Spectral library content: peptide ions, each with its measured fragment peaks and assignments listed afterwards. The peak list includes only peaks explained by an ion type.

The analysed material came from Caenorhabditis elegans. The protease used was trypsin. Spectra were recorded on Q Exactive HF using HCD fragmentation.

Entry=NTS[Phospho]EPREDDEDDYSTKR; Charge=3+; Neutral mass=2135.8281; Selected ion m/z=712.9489
ProductMz,I(rel),assignment
175.119,518,y1
188.103,455,a2
216.098,175,b2
327.683,253,y5++
385.197,222,y6++
404.261,145,y3
491.295,982,y4
654.358,512,y5
769.383,206,y6
804.350,164,y13-H2O++
813.355,1000,y13++
869.375,172,y14-NH3++
877.872,246,y14++
884.410,454,y7
912.380,729,y15-H3PO4++
ID confidence: 0.98

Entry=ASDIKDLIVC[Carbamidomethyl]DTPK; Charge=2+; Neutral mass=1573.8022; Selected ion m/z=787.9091
ProductMz,I(rel),assignment
129.102,762,y1-H2O
147.113,165,y1
226.156,156,y2-H2O
244.166,612,y2
256.093,220,b3-H2O
274.103,1000,b3
345.215,214,y3
620.267,155,y5
630.313,146,b6
651.360,127,y11++
719.339,230,y6
832.418,194,y7
945.501,444,y8
1060.542,535,y9
1188.632,640,y10
ID confidence: 0.99

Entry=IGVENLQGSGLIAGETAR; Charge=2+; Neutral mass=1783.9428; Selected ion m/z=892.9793
ProductMz,I(rel),assignment
157.097,30,int. GV
171.113,104,b2
175.119,93,y1
229.118,33,int. VE
244.094,84,int. EN
246.156,29,y2
270.182,108,b3
286.140,75,int. GVE
339.165,33,int. ENL-H2O
347.204,130,y3
356.194,32,int. NLQ
357.178,35,int. ENL
371.229,29,a4
399.223,80,b4
496.241,239,b5-NH3
513.269,154,b5
533.268,190,y5
604.305,353,y6
609.327,105,b6-NH3
626.352,113,b6
717.388,219,y7
737.380,62,b7-NH3
830.478,77,y8
887.496,260,y9
974.523,239,y10
1031.549,1000,y11
1141.591,38,y12-H2O
1142.578,145,y12-NH3
1159.607,746,y12
1272.692,220,y13
1386.737,217,y14
1515.776,31,y15
ID confidence: 0.99

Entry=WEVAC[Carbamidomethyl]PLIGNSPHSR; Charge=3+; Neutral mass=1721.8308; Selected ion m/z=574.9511
ProductMz,I(rel),assignment
133.043,193,Imm-C(cam)
159.092,403,Imm-W
175.119,143,y1
183.149,287,int. PL-CO
211.144,169,int. PL
232.075,61,int. AC[Carbamidomethyl]
288.135,146,a2
316.130,380,b2
331.144,58,int. VAC[Carbamidomethyl]
371.175,135,int. C[Carbamidomethyl]PL
415.199,54,b3
496.264,280,y4
539.295,147,y10++
583.294,64,y5
646.268,165,b5
697.341,178,y6
754.360,1000,y7
867.445,480,y8
980.528,110,y9
ID confidence: 0.99

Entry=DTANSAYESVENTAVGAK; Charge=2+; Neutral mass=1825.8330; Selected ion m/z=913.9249
ProductMz,I(rel),assignment
189.087,175,a2
199.072,400,b2-H2O
217.082,426,b2
270.109,442,b3-H2O
273.121,111,int. ANS
275.172,589,y3
374.243,131,y4
402.160,139,b4
416.181,100,int. ENTA
489.195,169,b5
543.205,153,b6-NH3
660.371,165,y7
789.413,531,y8
975.512,986,y10
1104.554,736,y11
1267.614,1000,y12
1338.640,479,y13
1425.682,335,y14
ID confidence: 0.99

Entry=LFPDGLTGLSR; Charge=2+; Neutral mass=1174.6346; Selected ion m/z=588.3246
ProductMz,I(rel),assignment
86.096,1000,Imm-L/I
120.081,697,Imm-F
143.118,75,int. GL-CO
171.113,58,int. GL
175.119,185,y1
213.087,207,int. PD
233.165,544,a2
261.159,78,b2
270.108,145,int. PDG
432.259,75,y4
449.241,47,y9-H2O++
458.248,522,y9++
533.308,322,y5
703.408,420,y7
818.435,340,y8
915.491,679,y9
ID confidence: 0.99